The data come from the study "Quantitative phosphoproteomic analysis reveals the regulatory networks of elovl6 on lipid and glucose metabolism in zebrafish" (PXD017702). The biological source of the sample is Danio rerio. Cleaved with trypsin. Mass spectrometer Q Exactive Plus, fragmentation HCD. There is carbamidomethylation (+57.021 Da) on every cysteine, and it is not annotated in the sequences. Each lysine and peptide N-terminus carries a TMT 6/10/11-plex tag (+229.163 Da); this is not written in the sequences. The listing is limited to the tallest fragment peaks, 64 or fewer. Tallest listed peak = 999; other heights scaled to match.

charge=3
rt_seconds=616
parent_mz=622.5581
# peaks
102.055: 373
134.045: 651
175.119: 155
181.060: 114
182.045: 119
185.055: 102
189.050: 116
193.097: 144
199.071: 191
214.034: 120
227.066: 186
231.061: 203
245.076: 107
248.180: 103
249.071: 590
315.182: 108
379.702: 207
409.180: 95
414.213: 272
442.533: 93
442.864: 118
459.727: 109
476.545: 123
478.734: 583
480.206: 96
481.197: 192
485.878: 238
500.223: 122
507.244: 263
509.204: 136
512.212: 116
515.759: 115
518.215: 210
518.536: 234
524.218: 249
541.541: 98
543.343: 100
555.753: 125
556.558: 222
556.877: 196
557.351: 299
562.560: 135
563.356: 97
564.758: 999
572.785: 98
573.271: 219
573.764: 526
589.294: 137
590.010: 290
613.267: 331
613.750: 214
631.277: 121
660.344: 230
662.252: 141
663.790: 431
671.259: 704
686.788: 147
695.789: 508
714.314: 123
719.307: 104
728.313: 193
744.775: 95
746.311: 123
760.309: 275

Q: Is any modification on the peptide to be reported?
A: Reportable modification: yes; phosphorylation on S6 and oxidation on M11.

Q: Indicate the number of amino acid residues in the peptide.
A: The peptide has 14 residues.

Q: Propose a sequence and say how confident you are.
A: RGGEES(+79.97)EGDDM(+15.99)EDD (confidence 99%)

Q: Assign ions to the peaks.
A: 134.045 is y1; 249.071 is y2; 315.182 is b4^2; 379.702 is b5^2; 613.750 is b9^2; 671.259 is b10^2; 744.775 is b11^2; 231.061 is y2-H2O; 414.213 is b6-H3PO4^2; 478.734 is b7-H3PO4^2; 507.244 is b8-H3PO4^2; 564.758 is b9-H3PO4^2; 662.252 is b10-H2O^2; 695.789 is b11-H3PO4^2; 760.309 is b12-H3PO4^2; 227.066 is int ED-H2O; 245.076 is int ED; 102.055 is immonium E

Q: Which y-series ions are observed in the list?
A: y1 and y2.

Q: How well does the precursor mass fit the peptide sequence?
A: The error is +0.8 ppm, given a calculated m/z of 622.5576.

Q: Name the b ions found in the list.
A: b4, b5, b9, b10 and b11.